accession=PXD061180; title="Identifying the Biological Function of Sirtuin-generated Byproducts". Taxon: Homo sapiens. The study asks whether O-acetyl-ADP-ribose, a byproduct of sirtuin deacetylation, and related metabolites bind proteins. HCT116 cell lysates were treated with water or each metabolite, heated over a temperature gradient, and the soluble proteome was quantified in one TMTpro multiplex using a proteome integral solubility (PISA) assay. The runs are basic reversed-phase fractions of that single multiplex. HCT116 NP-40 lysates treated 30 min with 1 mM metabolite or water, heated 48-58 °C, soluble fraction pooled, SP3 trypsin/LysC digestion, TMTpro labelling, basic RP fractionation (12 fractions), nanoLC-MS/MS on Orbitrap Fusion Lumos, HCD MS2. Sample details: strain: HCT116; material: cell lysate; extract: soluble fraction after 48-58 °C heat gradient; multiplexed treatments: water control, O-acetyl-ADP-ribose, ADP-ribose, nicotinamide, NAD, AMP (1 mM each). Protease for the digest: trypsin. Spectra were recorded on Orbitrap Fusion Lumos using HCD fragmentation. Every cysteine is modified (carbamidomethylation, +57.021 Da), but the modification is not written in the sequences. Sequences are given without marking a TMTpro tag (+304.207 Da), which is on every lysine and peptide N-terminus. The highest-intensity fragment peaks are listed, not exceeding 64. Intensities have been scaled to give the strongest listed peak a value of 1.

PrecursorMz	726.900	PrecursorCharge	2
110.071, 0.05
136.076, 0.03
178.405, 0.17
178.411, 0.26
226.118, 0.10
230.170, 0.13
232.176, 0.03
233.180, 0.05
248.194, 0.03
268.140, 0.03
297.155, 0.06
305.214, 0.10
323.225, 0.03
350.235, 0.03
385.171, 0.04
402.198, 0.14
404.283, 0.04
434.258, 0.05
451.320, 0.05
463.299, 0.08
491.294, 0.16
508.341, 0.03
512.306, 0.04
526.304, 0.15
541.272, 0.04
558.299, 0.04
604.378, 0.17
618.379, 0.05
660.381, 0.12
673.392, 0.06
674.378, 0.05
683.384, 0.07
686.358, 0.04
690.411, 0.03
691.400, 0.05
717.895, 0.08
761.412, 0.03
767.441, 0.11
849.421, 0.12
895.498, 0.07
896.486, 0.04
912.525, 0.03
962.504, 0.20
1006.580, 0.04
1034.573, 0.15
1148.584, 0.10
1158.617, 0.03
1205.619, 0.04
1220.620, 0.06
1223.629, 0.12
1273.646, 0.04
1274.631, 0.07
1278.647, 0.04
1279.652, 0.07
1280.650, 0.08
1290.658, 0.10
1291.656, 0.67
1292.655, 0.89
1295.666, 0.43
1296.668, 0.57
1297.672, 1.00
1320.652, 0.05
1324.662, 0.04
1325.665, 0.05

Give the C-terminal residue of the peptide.
Serine [S].

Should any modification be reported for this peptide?
No, none.

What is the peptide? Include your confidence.
WLYQRPQAS, probability 99%

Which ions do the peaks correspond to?
402.198 y4
558.299 y5
686.358 y6
849.421 y7
962.504 y8
491.294 b1
604.378 b2
767.441 b3
895.498 b4
526.304 b5++
674.378 b8++
385.171 y4-NH3
541.272 y5-NH3
1034.573 b5-NH3
463.299 a1
717.895 p-H2O++
297.155 PQA internal
136.076 imm. Y
305.214 cleaved tag

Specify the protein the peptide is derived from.
Uroporphyrinogen decarboxylase (UROD, P06132), residues 180 to 188.